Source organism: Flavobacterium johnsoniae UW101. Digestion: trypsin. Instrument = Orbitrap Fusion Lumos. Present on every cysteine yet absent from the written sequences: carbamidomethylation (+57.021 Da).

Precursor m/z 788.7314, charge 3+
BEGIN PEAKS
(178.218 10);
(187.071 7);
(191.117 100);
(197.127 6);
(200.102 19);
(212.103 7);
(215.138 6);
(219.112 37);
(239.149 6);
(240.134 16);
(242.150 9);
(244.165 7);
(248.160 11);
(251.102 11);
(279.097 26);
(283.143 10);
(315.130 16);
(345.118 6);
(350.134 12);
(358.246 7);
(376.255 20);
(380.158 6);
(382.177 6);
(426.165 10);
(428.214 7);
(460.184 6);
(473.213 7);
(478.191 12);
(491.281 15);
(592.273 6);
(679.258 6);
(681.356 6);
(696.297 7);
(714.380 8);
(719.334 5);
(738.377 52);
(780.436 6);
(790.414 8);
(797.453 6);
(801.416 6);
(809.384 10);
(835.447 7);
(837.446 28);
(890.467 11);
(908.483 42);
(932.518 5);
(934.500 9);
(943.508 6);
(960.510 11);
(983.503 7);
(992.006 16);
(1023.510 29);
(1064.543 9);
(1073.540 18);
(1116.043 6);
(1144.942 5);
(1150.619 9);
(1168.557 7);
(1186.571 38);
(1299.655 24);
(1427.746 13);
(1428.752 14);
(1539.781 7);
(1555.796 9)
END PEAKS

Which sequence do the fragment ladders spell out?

From precursor m/z 788.7314 and charge 3+, the neutral mass comes to 2363.172 Da.

y series (read from the C-terminus; start 19.018, water plus a proton):
y2 248.160: +229.142 = maybe K + T; order not shown
y3 376.255: +128.095 = K
y4 491.281: +115.026 = D
y5 681.356: +190.075 = W(+3.99)
y6 738.377: +57.021 = G
y7 837.446: +99.069 = V
y8 908.483: +71.037 = A
y9 1023.510: +115.027 = D
y10 1186.571: +163.061 = Y
y11 1299.655: +113.084 = L/I
y12 1427.746: +128.091 = K
y13 1555.796: +128.050 = Q
Spacing between the final y ion and MH+: 808.38 = an open gap

b series read N-terminus first; origin at a proton (1.007):
b2 219.112: +218.105 = maybe A + F; order not shown
b3 382.177: +163.065 = Y
b ion 696.297: +314.120 = maybe Q + W; order not shown
b ion 809.384: +113.087 = L/I

Sequence with mass gaps: {218.105}Y{314.120}LQKLYDAVGW[+3.9949]DK{229.142}. L stands for leucine or isoleucine, which have the same mass.

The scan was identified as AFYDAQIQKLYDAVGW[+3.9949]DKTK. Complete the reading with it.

218.105 Da is AF, whose residues add up to 218.106.
314.120 Da is DAQ, whose residues add up to 314.123.
229.142 Da is TK, whose residues add up to 229.143.
Peptide mass: 2363.180 Da (calculated).

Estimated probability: 0.90
Fragment assignments: internal DA 187.071, a(2) 191.117, internal AQ 200.102, b(2) 219.112, internal QI 242.150, y(2) 248.160, internal YD-CO 251.102, internal YD 279.097, internal DAQ 315.130, internal YDA 350.134, y(3)-H2O 358.246, y(3) 376.255, b(3) 382.177, internal FYD 426.165, internal DAQI 428.214, internal YDAQ 478.191, y(4) 491.281, y(5) 681.356, b(6) 696.297, y(12)²⁺ 714.380, y(6) 738.377, b(7) 809.384, y(7) 837.446, y(8)-H2O 890.467, y(8) 908.483, y(16)²⁺ 934.500, y(17)-NH3²⁺ 983.503, y(17)²⁺ 992.006, y(9) 1023.510, y(18)-H2O²⁺ 1064.543, y(18)²⁺ 1073.540, y(10)-H2O 1168.557, y(10) 1186.571, y(11) 1299.655, y(12) 1427.746, y(12)+i 1428.752, y(13) 1555.796